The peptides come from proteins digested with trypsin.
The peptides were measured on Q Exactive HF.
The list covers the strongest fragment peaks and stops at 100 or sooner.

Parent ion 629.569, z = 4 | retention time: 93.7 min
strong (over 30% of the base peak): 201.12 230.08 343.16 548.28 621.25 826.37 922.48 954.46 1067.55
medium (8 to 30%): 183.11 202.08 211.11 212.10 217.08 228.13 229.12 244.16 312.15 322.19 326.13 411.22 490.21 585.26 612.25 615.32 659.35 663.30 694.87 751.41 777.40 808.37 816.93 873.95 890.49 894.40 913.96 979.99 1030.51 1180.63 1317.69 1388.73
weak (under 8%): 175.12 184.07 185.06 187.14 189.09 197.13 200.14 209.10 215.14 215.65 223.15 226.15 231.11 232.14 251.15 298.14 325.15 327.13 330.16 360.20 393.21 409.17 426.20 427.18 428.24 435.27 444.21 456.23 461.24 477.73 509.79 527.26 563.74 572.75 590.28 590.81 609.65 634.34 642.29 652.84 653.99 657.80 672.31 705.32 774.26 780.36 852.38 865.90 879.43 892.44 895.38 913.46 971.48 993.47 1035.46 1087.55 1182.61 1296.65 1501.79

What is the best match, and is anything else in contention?
1. INDLTDPNMLAHLLKYDSTQGR 0.99

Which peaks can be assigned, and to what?
* 175.12 = y1+
* 187.14 = internal LT-CO
* 189.09 = internal ST
* 197.13 = internal LT-H2O
* 200.14 = a2+
* 201.12 = internal DL-CO
* 202.08 = internal ND-CO
* 209.10 = internal AH
* 211.11 = b2-NH3+
* 212.10 = internal PN
* 215.14 = internal LT
* 217.08 = internal TD
* 223.15 = internal HL-CO
* 228.13 = b2+
* 229.12 = internal DL
* 230.08 = internal ND
* 232.14 = y2+
* 251.15 = internal HL
* 312.15 = internal DLT-H2O
* 322.19 = internal LAH
* 325.15 = b3-H2O+
* 326.13 = b3-NH3+
* 327.13 = internal DPN
* 330.16 = internal DLT
* 343.16 = b3+
* 360.20 = y3+
* 435.27 = internal LAHL
* 444.21 = internal NDLT
* 456.23 = internal PNML
* 461.24 = y4+
* 477.73 = y8++
* 527.26 = internal PNMLA
* 548.28 = y5+
* 590.81 = y10++
* 615.32 = y16+++
* 659.35 = y11++
* 663.30 = y6+
* 694.87 = y12++
* 751.41 = y13++
* 816.93 = y14++
* 826.37 = y7+
* 873.95 = y15++
* 913.96 = y16-NH3++
* 922.48 = y16++
* 954.46 = y8+
* 971.48 = y17-NH3++
* 979.99 = y17++
* 1030.51 = y18++
* 1067.55 = y9+
* 1180.63 = y10+
* 1317.69 = y11+
* 1388.73 = y12+

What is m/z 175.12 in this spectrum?
The identity of the m/z 175.12 peak is y1+: the last residue (R), charge 1+.